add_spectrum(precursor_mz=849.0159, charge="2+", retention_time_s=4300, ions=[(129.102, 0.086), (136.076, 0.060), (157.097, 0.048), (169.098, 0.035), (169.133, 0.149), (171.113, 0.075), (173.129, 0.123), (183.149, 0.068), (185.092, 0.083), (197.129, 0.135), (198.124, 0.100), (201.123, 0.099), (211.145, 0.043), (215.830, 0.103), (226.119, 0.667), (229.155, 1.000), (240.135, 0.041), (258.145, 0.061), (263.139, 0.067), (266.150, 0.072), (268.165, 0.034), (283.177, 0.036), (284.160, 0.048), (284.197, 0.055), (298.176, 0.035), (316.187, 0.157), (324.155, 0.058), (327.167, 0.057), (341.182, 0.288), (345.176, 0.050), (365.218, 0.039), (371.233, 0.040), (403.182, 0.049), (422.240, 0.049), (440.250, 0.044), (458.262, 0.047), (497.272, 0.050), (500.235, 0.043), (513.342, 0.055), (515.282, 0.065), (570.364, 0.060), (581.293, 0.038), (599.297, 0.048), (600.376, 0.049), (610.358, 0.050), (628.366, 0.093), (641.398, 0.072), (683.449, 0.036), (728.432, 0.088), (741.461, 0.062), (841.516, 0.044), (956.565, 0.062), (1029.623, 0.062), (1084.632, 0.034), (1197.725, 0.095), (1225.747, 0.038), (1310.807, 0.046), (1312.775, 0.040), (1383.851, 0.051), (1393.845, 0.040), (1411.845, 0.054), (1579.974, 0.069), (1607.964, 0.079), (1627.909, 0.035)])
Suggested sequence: IGLSSGLLSQKLIASPL
Confidence: low
Next best: IGLSSGLISQKLIASPL - low
Observed mass: 1696.017 Da
Labelled peaks, taking the likeliest candidate: 229.16 is y2, 316.19 is y3, 1197.73 is b12, 628.37 is b7, 171.11 is b2, 515.28 is b6, 956.57 is y9, 741.46 is b8, 258.15 is int. GLS, 284.20 is b3, 610.36 is b7-H2O, 497.27 is b6-H2O, 345.18 is int. GLSS, 600.38 is a7, 458.26 is b5, 1310.81 is b13, 440.25 is b5-H2O, 211.15 is y2-H2O, 240.14 is int. GLS-H2O, 371.23 is b4, 298.18 is y3-H2O, 1084.63 is b11

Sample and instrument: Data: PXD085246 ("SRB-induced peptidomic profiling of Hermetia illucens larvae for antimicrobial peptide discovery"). Sample: Hermetia illucens. Sample conditions: material: whole larvae; time: fifth-instar larvae, 24 h after challenge; treatment: untreated control; extract: 8 M urea lysate, ultrafiltration filtrate (peptides). No protease was added before measurement. MS/MS on Q Exactive HF-X, fragmentation by HCD.